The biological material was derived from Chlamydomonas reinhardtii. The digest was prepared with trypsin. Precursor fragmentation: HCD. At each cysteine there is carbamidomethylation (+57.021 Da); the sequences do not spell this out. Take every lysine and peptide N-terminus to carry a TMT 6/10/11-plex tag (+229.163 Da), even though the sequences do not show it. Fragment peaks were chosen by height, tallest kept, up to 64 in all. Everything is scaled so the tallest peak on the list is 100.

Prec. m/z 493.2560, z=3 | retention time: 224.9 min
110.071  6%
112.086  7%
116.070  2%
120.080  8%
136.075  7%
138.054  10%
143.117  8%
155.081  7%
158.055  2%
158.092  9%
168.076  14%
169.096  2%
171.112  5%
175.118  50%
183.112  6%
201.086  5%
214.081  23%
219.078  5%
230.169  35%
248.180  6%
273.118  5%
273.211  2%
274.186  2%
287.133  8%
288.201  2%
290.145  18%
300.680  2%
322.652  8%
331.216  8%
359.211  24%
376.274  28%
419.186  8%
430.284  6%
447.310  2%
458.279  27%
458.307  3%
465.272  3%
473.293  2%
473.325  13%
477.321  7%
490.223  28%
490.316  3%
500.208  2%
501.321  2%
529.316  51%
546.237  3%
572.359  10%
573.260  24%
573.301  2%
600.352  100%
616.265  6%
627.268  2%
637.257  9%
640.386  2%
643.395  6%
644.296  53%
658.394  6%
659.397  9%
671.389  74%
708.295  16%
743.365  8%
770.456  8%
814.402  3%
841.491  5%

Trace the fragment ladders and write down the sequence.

For precursor m/z 493.2560 and charge 3+: neutral mass 1476.746 Da.

y series, C-terminal end first, starting from the mass of water plus a proton (19.018):
y1 175.118: +156.100 = R
y2 290.145: +115.027 = D
y3 419.186: +129.041 = E
y4 490.223: +71.037 = A
y5 637.257: +147.034 = M(+15.99)
y6 708.295: +71.038 = A
From the end of the y ladder to the whole peptide (MH+): 769.46 = an unresolved gap

b series, N-terminal residue first, counted from a proton (1.007):
b1 359.211: +358.204 = E with the terminal +229.16
b2 458.279: +99.068 = V
b3 529.316: +71.037 = A
b4 600.352: +71.036 = A
b5 671.389: +71.037 = A
b6 770.456: +99.067 = V
b7 841.491: +71.035 = A

So the match is EVAAAVAM[+15.9949]AEDR, and its mass works out to 1476.745 Da.

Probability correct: 0.99
Matched peaks:
b(4): 600.352
b(5): 671.389
y(6)-CH4SO: 644.296
b(3): 529.316
y(1): 175.118
intact tag: 230.169
y(4): 490.223
b(2): 458.279
b(1): 359.211
y(5)-CH4SO: 573.260
y(2): 290.145
y(6): 708.295
a(4): 572.359
y(5): 637.257
y(1)-NH3: 158.092
b(6): 770.456
y(3): 419.186
int VA-CO: 143.117
y(7)-CH4SO: 743.365
a(1): 331.216
imm R-NH3: 112.086
a(2): 430.284
a(5): 643.395
int AE: 201.086
int VA: 171.112
b(7): 841.491
int AM[+15.9949]: 219.078
y(2)-NH3: 273.118
y(8)-CH4SO: 814.402
a(3): 501.321